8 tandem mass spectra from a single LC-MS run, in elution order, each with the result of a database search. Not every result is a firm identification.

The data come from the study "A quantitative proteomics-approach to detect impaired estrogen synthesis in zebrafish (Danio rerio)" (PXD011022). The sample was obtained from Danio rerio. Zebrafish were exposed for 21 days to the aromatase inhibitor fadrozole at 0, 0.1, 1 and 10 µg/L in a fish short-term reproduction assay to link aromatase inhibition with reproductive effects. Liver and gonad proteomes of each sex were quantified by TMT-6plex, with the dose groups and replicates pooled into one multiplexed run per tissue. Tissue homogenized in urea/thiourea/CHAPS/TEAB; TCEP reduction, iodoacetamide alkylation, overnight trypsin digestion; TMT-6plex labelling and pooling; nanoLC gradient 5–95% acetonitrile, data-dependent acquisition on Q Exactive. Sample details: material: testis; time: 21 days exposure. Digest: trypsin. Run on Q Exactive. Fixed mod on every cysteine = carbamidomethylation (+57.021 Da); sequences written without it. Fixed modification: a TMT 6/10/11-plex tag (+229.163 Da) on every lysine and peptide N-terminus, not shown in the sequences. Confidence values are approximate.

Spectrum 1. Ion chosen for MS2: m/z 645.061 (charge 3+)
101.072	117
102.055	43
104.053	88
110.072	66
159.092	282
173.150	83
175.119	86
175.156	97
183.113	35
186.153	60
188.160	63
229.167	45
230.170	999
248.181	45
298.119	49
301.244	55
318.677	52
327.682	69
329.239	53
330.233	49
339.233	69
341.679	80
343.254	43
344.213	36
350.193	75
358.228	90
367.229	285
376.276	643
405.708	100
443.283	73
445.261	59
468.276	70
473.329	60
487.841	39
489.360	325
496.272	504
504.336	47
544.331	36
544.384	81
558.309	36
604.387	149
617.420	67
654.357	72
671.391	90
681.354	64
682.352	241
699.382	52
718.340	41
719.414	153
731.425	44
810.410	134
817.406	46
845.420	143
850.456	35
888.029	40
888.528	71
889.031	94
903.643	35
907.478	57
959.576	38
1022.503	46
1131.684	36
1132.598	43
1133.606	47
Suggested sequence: QSVEGDIAGLKK with an M+1 precursor, highly likely, 95%
Calculated monoisotopic mass: 1931.1660 Da; Protein's organism: Danio rerio; Measured neutral mass: 1932.161 Da (M+1 peak)
Matched peaks:
101.072 immonium Q
102.055 immonium E
230.170 whole tag
330.233 a1
358.228 b1
376.276 y1
445.261 b2
487.841 y5(2+)
544.331 b3
544.384 y6(2+)
845.420 b6
903.643 y4

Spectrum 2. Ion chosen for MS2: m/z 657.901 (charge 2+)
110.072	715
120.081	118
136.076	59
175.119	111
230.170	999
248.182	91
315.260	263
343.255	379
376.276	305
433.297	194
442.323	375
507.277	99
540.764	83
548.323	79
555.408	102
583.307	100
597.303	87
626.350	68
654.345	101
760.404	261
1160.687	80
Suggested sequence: IVLPDDGK, almost certain, 99%
Calculated monoisotopic mass: 1313.7960 Da; Protein's organism: Danio rerio; Measured neutral mass: 1313.787 Da
Matched peaks:
230.170 whole tag
315.260 a1
343.255 b1
376.276 y1
433.297 y2
442.323 b2
548.323 y3
555.408 b3
760.404 y5

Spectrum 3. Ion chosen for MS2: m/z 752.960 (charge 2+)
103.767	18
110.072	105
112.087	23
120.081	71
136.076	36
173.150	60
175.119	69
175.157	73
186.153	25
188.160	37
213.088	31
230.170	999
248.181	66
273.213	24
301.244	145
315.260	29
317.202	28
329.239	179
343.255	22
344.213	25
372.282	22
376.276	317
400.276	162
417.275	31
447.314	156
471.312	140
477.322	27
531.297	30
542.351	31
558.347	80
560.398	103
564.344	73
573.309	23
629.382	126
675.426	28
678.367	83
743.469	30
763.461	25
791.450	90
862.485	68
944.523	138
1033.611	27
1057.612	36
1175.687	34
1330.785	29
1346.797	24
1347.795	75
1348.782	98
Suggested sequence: VAASALSDIAK with an M+1 precursor, almost certain, 99%
Calculated monoisotopic mass: 1502.9074 Da; Protein's organism: Danio rerio; Measured neutral mass: 1503.905 Da (M+1 peak)
Matched peaks:
230.170 whole tag
301.244 a1
329.239 b1
372.282 a2
376.276 y1
400.276 b2
447.314 y2
471.312 b3
558.347 b4
560.398 y3
629.382 b5
675.426 y4
944.523 b8
1033.611 y8
1057.612 b9
1175.687 y10

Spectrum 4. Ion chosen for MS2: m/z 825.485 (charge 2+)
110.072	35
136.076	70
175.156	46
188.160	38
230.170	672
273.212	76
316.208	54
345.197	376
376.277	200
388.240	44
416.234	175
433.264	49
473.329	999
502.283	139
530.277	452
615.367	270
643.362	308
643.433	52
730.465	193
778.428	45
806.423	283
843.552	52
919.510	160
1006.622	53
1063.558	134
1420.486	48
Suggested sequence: DANLYISGLPK with an M+1 precursor, almost certain, 99%
Calculated monoisotopic mass: 1647.9602 Da; Measured neutral mass: 1648.955 Da (M+1 peak)
Matched peaks:
136.076 immonium Y
230.170 whole tag
345.197 b1
376.277 y1
388.240 a2
416.234 b2
473.329 y2
502.283 a3
530.277 b3
615.367 a4
643.362 b4
643.433 y4
730.465 y5
778.428 a5
806.423 b5
843.552 y6
919.510 b6
1006.622 y7
1063.558 b8

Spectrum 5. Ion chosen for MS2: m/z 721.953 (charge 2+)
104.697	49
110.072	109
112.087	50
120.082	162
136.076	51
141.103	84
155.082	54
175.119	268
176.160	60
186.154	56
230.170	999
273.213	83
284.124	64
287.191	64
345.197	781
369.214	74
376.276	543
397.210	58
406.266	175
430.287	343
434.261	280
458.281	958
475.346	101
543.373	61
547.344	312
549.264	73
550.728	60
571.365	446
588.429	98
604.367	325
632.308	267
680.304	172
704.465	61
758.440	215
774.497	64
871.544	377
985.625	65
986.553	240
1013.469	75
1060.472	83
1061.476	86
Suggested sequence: DIIPADLVK with an M+1 precursor, almost certain, 99%
Calculated monoisotopic mass: 1440.8958 Da; Protein's organism: Danio rerio; Measured neutral mass: 1441.891 Da (M+1 peak)
Matched peaks:
230.170 whole tag
284.124 int. PAD
345.197 b1
376.276 y1
397.210 int. IPAD
430.287 a2
458.281 b2
475.346 y2
543.373 a3
571.365 b3
588.429 y3
774.497 y5
871.544 y6

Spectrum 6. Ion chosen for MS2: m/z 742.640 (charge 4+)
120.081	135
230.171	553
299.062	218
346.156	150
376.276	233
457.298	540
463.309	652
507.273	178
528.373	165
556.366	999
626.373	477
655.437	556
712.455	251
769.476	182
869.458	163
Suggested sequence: AVGVVGGACSDVEQTIVQVDQYSK, highly likely, 90%
Calculated monoisotopic mass: 2966.5425 Da; Protein's organism: Danio rerio; Measured neutral mass: 2966.531 Da
Matched peaks:
230.171 whole tag
376.276 y1
457.298 b3
463.309 y2
528.373 a4
556.366 b4
626.373 y3
655.437 b5
712.455 b6
769.476 b7
869.458 y5

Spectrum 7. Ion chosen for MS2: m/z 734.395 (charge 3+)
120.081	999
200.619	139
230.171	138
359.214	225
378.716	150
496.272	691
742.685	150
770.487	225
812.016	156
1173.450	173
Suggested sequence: EHFLFNPAEDLQQIIR with an M+2 precursor, highly likely, 90%
Calculated monoisotopic mass: 2198.1687 Da; Protein's organism: Danio rerio; Measured neutral mass: 2200.163 Da (M+2 peak)
Matched peaks:
120.081 immonium F
230.171 whole tag
359.214 b1
378.716 b4(2+)
496.272 b2
770.487 y6

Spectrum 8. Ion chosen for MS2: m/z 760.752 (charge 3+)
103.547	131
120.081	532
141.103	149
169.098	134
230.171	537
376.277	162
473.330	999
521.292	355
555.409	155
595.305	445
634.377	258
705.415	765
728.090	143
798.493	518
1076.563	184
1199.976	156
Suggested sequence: YGAIALQEIFDDIQ[Deamidated]PK, about even, 40% / YGAIALQ[Deamidated]EIFDDIQPK, less likely, 35% / YGAIALQEIFDDIQPK with an M+1 precursor, less likely, 5% / none of these, less likely, 20%
The 1 Da shift has two readings: isotope or deamidation.
Measured neutral mass: 2279.234 Da
Matched peaks, taking the likeliest candidate:
120.081 immonium F
230.171 whole tag
376.277 y1
473.330 y2
521.292 b3
634.377 b4
705.415 b5